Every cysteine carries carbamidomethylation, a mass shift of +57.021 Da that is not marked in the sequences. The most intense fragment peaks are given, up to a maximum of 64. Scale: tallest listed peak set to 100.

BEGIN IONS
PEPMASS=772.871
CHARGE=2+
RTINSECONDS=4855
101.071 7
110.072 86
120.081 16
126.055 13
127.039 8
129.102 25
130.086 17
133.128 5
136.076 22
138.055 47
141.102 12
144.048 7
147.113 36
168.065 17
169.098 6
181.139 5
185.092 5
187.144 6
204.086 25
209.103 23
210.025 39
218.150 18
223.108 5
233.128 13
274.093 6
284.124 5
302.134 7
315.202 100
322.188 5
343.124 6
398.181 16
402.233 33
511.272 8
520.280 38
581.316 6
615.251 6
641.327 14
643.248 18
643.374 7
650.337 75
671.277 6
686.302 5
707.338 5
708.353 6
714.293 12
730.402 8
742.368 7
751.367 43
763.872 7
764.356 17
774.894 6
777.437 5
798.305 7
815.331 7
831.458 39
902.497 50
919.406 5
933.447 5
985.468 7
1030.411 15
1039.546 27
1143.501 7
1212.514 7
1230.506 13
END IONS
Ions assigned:
H immonium	110.072
y1-H2O	129.102
y1-NH3	130.086
Y immonium	136.076
int PA-CO	141.102
y1	147.113
int PA	169.098
int SP	185.092
int HA	209.103
y2	218.150
y3	315.202
y7^2	322.188
b3	343.124
int PYH	398.181
y4	402.233
y11-H2O^2	511.272
y11^2	520.280
a5	615.251
y13-H2O^2	641.327
b5	643.248
y7	643.374
y13^2	650.337
b6	714.293
y8	730.402
p-H2O^2	763.872
p-NH3^2	764.356
b7	815.331
y9	831.458
y10	902.497
b10	1030.411
y11	1039.546
b11	1143.501
b12-H2O	1212.514
Proposed sequence: (carb)-SDPYHATSGALSPAK 99%
Mods: carbamylation on the N-terminus
Chemical formula: C66H101N19O24
Calculated mass: 1543.7267 Da
Backbone bonds with an ion: 12 of 14
Taxon: Homo sapiens
Precursor neutral mass: 1543.727 Da
Residues the ladder does not order: S1-D2, G9-A10

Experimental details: The sample was prepared from Homo sapiens. Enzymatic digestion was performed using trypsin. The data were collected using HCD fragmentation.